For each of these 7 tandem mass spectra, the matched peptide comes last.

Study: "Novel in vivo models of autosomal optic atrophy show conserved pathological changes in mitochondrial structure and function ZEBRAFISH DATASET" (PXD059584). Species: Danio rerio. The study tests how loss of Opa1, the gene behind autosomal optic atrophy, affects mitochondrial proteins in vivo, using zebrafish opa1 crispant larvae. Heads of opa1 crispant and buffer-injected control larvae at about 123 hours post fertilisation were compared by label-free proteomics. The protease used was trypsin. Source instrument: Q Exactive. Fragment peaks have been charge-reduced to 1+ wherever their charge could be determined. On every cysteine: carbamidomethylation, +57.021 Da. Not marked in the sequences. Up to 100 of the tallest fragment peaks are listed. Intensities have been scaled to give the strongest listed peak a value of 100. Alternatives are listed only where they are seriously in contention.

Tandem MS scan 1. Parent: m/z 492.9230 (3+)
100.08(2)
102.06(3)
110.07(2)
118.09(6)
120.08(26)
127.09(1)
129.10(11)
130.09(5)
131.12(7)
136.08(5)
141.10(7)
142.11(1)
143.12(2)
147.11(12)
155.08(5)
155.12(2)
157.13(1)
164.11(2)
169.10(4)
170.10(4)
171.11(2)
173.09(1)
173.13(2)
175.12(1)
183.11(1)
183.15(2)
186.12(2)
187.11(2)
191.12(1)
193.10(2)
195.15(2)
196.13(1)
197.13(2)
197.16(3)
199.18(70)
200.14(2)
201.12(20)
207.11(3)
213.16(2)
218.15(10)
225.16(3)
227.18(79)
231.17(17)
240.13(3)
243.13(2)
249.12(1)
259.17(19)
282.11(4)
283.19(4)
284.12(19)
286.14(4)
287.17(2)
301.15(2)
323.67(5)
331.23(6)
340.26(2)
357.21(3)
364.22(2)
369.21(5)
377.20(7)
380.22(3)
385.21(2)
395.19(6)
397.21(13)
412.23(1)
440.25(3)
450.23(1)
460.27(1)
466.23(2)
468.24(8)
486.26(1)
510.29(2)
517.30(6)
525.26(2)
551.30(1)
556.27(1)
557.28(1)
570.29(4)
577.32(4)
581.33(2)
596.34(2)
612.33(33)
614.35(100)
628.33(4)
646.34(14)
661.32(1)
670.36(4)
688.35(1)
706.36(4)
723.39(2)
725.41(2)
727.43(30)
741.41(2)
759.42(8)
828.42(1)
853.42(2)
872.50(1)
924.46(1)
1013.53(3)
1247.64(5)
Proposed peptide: VADVPAAFETVTEK
Confidence in the match: 0.90
Calculated mass: 1475.7508 Da
Protein: Titin isoform X1 (ttn.1, A0AC58GHJ4)
Order not shown by the fragments: V1-A2, P5-A6, T10-V11, T12-E13
Interpreted peaks: 147.11 = y1, 377.20 = y3, 577.32 = y5, 706.36 = y6, 853.42 = y7, 924.46 = y8, 171.11 = b2, 286.14 = b3, 385.21 = b4, 129.10 = y1-H2O, 130.09 = y1-NH3, 688.35 = y6-H2O, 143.12 = a2, 357.21 = a4, 102.06 = imm(E), 120.08 = imm(F)

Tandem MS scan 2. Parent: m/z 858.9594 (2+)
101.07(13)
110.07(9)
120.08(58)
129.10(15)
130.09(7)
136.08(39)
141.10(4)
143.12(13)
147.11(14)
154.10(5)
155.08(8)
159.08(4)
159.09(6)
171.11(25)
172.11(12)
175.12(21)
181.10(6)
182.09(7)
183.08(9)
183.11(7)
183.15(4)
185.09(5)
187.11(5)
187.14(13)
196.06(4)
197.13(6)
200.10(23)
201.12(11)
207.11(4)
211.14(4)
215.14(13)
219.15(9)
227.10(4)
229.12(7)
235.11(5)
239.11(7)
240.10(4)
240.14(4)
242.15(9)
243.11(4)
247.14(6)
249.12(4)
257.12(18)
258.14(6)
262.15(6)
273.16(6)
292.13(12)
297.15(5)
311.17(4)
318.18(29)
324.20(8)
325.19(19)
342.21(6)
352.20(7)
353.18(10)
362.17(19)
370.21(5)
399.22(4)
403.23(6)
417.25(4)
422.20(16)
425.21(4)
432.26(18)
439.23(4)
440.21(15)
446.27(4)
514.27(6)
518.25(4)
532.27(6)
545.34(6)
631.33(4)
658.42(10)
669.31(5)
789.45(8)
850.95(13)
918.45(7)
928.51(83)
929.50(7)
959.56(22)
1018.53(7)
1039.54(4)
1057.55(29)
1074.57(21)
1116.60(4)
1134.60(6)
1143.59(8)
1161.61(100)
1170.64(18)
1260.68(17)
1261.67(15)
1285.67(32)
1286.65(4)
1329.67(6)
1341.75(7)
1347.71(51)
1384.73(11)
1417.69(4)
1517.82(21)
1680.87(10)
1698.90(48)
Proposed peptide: QAGLSVSDTAELLGLSR
Confidence in the match: 0.99
Calculated mass: 1715.9054 Da
Order not shown by the fragments: Q1-A2, T9-E11, G14-L15
Interpreted peaks: 175.12 = y1, 262.15 = y2, 432.26 = y4, 545.34 = y5, 658.42 = y6, 959.56 = y9, 1074.57 = y10, 1161.61 = y11, 1260.68 = y12, 1347.71 = y13, 1517.82 = y15, 200.10 = b2, 257.12 = b3, 370.21 = b4, 1285.67 = b13, 1057.55 = y10-NH3, 1143.59 = y11-H2O, 182.09 = b2-H2O, 183.08 = b2-NH3, 239.11 = b3-H2O, 240.10 = b3-NH3, 352.20 = b4-H2O, 353.18 = b4-NH3, 439.23 = b5-H2O, 440.21 = b5-NH3, 101.07 = a1, 172.11 = a2, 342.21 = a4, 240.14 = int(GLS-H2O), 242.15 = int(AGL), 258.14 = int(GLS)

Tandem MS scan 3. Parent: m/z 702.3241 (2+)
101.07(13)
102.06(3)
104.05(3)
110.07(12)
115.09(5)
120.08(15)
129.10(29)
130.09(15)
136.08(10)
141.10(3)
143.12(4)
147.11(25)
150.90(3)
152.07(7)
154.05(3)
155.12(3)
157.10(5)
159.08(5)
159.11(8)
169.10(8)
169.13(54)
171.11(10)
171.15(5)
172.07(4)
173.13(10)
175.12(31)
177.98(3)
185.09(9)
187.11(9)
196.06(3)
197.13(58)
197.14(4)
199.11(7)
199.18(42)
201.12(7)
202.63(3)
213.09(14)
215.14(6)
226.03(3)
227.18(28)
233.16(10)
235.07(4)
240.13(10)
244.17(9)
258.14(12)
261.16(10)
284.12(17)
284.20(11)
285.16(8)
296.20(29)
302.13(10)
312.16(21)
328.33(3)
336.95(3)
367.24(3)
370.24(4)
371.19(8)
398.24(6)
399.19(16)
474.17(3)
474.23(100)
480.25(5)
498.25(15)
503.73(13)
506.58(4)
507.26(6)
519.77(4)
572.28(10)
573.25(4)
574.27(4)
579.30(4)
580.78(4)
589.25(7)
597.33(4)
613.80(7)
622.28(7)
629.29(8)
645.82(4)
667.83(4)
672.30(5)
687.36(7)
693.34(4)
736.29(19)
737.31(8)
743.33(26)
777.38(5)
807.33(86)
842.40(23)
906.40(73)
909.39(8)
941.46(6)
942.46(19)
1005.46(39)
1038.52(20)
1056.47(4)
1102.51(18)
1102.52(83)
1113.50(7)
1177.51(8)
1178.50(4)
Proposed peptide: VSDPVVAM(ox)DPSDR
Confidence in the match: 0.99
Calculated mass: 1402.6398 Da
Protein: Myomesin 1A (skelemin) (myom1a, A0A8M1NUG4)
Order not shown by the fragments: V1-S2, P10-D12
Interpreted peaks: 175.12 = y1, 474.23 = y4, 589.25 = y5, 736.29 = y6, 807.33 = y7, 906.40 = y8, 1005.46 = y9, 1102.52 = y10, 187.11 = b2, 302.13 = b3, 399.19 = b4, 498.25 = b5, 597.33 = b6, 672.30 = y6-CH4SO, 743.33 = y7-CH4SO, 842.40 = y8-CH4SO, 941.46 = y9-CH4SO, 1038.52 = y10-CH4SO, 169.10 = b2-H2O, 284.12 = b3-H2O, 480.25 = b5-H2O, 159.11 = a2, 296.20 = int(PVV), 312.16 = int(DPV), 367.24 = int(PVVA), 629.29 = int(PVVAM(ox)D), 104.05 = imm(M)

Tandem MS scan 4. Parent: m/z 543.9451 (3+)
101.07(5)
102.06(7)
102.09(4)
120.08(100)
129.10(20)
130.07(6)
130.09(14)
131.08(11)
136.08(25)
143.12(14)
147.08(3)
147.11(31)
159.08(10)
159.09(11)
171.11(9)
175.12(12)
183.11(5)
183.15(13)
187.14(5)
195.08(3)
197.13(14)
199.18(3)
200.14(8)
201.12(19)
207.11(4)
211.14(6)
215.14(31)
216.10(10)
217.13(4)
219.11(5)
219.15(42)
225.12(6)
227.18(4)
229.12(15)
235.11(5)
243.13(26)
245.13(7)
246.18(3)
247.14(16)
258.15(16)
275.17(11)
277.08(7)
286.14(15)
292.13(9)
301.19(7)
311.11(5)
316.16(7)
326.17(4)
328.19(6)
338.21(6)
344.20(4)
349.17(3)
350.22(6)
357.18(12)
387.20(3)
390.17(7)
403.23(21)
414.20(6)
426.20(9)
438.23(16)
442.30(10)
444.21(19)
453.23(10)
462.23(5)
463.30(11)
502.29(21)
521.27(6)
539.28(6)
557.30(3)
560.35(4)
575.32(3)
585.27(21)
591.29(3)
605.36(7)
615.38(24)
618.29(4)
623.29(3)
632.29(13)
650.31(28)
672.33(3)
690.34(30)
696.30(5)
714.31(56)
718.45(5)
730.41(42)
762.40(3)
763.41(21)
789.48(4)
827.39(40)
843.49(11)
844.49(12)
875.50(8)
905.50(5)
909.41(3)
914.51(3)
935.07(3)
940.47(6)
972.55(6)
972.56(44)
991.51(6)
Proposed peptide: VFSAGLDILEM(ox)YQK
Confidence in the match: 0.99
Calculated mass: 1628.8120 Da
Protein: Enoyl-CoA delta isomerase 1, mitochondrial (eci1, A0A8M1P1C1)
Order not shown by the fragments: V1-F2, S3-G5
Interpreted peaks: 147.11 = y1, 275.17 = y2, 438.23 = y3, 585.27 = y4, 714.31 = y5, 827.39 = y6, 414.20 = y6²⁺, 940.47 = y7, 247.14 = b2, 462.23 = b5, 575.32 = b6, 690.34 = b7, 129.10 = y1-H2O, 130.09 = y1-NH3, 258.15 = y2-NH3, 521.27 = y4-CH4SO, 650.31 = y5-CH4SO, 696.30 = y5-H2O, 991.51 = y8-CH4SO, 316.16 = b3-H2O, 387.20 = b4-H2O, 672.33 = b7-H2O, 219.15 = a2, 216.10 = int(SAG), 286.14 = int(GLD), 357.18 = int(AGLD), 390.17 = int(LEM(ox)), 101.07 = imm(Q), 102.06 = imm(E), 120.08 = imm(F), 136.08 = imm(Y)

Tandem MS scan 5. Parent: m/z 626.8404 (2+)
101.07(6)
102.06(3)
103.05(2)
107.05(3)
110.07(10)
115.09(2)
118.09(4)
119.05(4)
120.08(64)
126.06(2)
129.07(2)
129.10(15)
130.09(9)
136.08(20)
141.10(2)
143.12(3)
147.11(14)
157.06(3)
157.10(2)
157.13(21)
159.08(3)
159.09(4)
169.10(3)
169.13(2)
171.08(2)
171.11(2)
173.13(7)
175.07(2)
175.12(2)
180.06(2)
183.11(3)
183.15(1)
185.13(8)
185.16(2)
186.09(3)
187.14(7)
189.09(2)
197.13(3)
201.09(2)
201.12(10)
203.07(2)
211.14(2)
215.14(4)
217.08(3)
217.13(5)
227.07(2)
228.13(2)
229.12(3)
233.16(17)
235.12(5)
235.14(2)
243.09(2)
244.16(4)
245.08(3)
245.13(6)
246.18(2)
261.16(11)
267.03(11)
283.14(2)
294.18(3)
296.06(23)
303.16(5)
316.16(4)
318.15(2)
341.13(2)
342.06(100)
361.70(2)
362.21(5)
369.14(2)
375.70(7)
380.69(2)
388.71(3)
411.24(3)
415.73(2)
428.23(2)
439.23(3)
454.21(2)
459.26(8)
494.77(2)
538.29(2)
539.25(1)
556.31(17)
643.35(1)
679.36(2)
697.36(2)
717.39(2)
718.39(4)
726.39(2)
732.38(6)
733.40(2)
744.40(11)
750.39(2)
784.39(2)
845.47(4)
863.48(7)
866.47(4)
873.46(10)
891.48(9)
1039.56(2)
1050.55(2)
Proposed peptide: LFTPHTPPPFV
Confidence in the match: 0.99
Calculated mass: 1251.6652 Da
Protein: Synaptogyrin-1a isoform X1 (syngr1a, A0A8M2BIW4)
Order not shown by the fragments: L1-F2, H5-T6
Interpreted peaks: 118.09 = y1, 556.31 = y5, 261.16 = b2, 362.21 = b3, 459.26 = b4, 697.36 = b6, 891.48 = b8, 494.77 = b9²⁺, 679.36 = b6-H2O, 388.71 = b7-H2O²⁺, 873.46 = b8-H2O, 233.16 = a2, 863.48 = a8, 439.23 = int(PPPF), 110.07 = imm(H), 120.08 = imm(F)

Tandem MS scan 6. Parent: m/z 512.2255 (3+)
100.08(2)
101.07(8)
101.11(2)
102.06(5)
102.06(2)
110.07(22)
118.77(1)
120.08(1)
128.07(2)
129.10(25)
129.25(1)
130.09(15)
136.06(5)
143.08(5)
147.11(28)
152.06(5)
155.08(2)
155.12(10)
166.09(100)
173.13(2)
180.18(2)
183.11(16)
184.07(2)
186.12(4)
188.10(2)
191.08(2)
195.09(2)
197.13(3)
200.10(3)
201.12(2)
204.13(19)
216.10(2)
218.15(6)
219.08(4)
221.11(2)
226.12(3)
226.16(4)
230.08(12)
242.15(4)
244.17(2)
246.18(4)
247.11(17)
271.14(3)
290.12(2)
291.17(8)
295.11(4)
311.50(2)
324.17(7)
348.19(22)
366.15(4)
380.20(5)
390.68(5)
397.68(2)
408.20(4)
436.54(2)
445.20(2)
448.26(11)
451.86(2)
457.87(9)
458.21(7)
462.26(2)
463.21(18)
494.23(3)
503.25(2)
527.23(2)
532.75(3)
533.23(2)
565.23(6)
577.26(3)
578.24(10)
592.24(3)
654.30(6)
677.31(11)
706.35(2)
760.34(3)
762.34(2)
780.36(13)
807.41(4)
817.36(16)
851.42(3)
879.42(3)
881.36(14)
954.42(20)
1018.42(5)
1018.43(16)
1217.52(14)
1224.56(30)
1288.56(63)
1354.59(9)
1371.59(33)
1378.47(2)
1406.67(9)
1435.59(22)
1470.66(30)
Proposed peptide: VM(ox)AAQHGM(ox)VDDGSGK
Confidence in the match: 0.99
Calculated mass: 1533.6552 Da
Protein: Macrophage-capping protein (scinla, A0JMJ1)
Order not shown by the fragments: A4-Q5, G7-M8
Interpreted peaks: 147.11 = y1, 204.13 = y2, 291.17 = y3, 348.19 = y4, 463.21 = y5, 578.24 = y6, 677.31 = y7, 881.36 = y9, 1018.43 = y10, 1217.52 = y12, 1288.56 = y13, 1435.59 = y14, 247.11 = b2, 654.30 = b6, 129.10 = y1-H2O, 130.09 = y1-NH3, 186.12 = y2-H2O, 166.09 = y4-NH3²⁺, 445.20 = y5-H2O, 760.34 = y8-CH4SO, 817.36 = y9-CH4SO, 954.42 = y10-CH4SO, 565.23 = y11-NH3²⁺, 1224.56 = y13-CH4SO, 1371.59 = y14-CH4SO, 183.11 = b2-CH4SO, 143.08 = int(AA), 191.08 = int(M(ox)A-CO), 195.09 = int(HG), 200.10 = int(AQ), 219.08 = int(M(ox)A), 271.14 = int(AAQ), 408.20 = int(AAQH), 101.07 = imm(Q), 101.11 = imm(K), 110.07 = imm(H)

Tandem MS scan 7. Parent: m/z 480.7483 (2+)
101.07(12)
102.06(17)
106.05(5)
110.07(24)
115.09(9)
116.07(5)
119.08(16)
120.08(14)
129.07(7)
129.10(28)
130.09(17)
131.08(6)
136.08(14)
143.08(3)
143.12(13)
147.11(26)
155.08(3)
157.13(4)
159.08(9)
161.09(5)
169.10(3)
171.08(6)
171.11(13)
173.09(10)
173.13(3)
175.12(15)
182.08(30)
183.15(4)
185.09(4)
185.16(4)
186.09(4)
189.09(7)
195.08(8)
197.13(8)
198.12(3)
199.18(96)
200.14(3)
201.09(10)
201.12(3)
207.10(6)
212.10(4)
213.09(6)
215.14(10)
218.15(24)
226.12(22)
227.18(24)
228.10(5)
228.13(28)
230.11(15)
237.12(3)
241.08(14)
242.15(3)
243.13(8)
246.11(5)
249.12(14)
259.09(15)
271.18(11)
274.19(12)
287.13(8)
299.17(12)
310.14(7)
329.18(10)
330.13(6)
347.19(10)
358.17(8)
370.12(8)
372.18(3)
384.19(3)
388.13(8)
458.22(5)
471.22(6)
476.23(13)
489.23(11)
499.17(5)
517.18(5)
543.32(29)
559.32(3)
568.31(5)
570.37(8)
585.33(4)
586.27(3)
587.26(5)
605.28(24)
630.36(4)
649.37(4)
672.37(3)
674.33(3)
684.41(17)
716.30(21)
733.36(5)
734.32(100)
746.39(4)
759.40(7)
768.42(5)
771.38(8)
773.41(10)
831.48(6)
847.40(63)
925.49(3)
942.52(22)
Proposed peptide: ILEEEEAK
Confidence in the match: 0.99
Calculated mass: 959.4811 Da
Protein: Drebrin (dbn1, A0A8M3ALR8)
Order not shown by the fragments: none
Interpreted peaks: 147.11 = y1, 218.15 = y2, 347.19 = y3, 476.23 = y4, 605.28 = y5, 734.32 = y6, 847.40 = y7, 227.18 = b2, 129.10 = y1-H2O, 130.09 = y1-NH3, 200.14 = y2-H2O, 201.12 = y2-NH3, 329.18 = y3-H2O, 458.22 = y4-H2O, 587.26 = y5-H2O, 716.30 = y6-H2O, 199.18 = a2, 330.13 = int(EEA), 370.12 = int(EEE-H2O), 372.18 = int(LEE), 388.13 = int(EEE), 517.18 = int(EEEE), 102.06 = imm(E)